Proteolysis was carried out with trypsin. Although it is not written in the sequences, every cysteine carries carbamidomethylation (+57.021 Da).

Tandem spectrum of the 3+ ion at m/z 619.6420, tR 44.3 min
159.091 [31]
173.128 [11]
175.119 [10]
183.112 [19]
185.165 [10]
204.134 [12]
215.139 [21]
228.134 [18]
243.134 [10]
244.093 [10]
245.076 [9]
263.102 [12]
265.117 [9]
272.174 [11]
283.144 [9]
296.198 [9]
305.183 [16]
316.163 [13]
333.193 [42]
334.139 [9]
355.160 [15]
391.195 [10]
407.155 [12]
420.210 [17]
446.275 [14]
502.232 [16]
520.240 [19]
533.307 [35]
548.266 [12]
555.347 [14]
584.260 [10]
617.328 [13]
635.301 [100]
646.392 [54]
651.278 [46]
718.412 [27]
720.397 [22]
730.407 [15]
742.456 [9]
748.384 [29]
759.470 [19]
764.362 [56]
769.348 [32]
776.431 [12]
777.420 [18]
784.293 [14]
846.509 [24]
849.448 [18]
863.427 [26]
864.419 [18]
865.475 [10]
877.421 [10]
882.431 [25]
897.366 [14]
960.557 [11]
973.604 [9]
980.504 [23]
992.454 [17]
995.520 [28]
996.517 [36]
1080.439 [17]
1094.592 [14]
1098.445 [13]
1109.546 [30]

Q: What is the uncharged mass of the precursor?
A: M = (m/z − 1.00728) × 3 = 1855.904 Da.

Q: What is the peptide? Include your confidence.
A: LNSSHDNENSLLSLWK
Match confidence: 0.99
Other candidates: n/a

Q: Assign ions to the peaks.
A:
333.193	y2 +WK
446.275	y3 +L
533.307	y4 +S
646.392	y5 +L
759.470	y6 +L
846.509	y7 +S
960.557	y8 +N
228.134	b2 +LN
897.366	b8
1098.445	b10 +NS
316.163	y2-NH3
742.456	y6-NH3
1080.439	b10-H2O
159.091	Imm-W

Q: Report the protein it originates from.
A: Styryl dye vacuolar localization protein 3 (SVL3, Q03088), residues 267 to 282.

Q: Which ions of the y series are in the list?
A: y2, y3, y4, y5, y6, y7 and y8.